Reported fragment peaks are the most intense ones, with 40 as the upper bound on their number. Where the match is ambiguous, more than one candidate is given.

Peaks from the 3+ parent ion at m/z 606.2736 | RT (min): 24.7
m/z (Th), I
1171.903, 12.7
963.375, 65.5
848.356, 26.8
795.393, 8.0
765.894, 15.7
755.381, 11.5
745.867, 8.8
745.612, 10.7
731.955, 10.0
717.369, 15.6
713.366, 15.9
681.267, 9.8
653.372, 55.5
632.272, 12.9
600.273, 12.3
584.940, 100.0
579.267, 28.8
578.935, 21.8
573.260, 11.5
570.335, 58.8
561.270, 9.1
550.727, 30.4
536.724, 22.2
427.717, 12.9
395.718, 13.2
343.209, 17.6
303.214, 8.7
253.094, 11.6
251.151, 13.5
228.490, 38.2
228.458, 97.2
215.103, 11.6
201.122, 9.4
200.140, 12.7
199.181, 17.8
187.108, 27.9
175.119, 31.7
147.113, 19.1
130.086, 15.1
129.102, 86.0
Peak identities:
- y1, 175.119
- y3, 343.209
- y6, 570.335
- y7, 717.369
- y8^2, 427.717
- b6, 632.272
- b8, 848.356
- b9, 963.375
- b10^2, 550.727
- b13^2, 681.267
- y7-CH4SO, 653.372
- y8-CH4SO^2, 395.718
- parent-CH4SO^3, 584.940
- parent-H2O^3, 600.273
First choice: RGGTMETDDHM(+15.99)GGIPAR
ID confidence: secure
Molecular formula: C71H117N25O27S2; Error: -0.1 ppm; Explained intensity: 45%; Backbone bonds with an ion: 8 of 16; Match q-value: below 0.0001; Order not shown by the fragments: R1-E6, T7-D8, P15-A16

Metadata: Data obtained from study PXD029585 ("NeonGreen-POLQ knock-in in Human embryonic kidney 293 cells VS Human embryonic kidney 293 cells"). Sample source (organism): Homo sapiens. Pull-down of endogenously NeonGreen-tagged DNA polymerase theta (Polθ) from nuclear extracts of HEK-293T knock-in cells to identify its binding partners, compared with the same beads incubated in extracts of untagged parental HEK cells. The study addresses how Polθ repairs DNA double-strand breaks in mitosis and interacts with homologous recombination proteins; three independent experiments were analysed. Sample details: strain: HEK-293T; material: nuclear extract; extract: mNeonGreen-Trap immunoprecipitation. Enzyme: trypsin. The measurements used Orbitrap Exploris 480 as the mass spectrometer and HCD for fragmentation.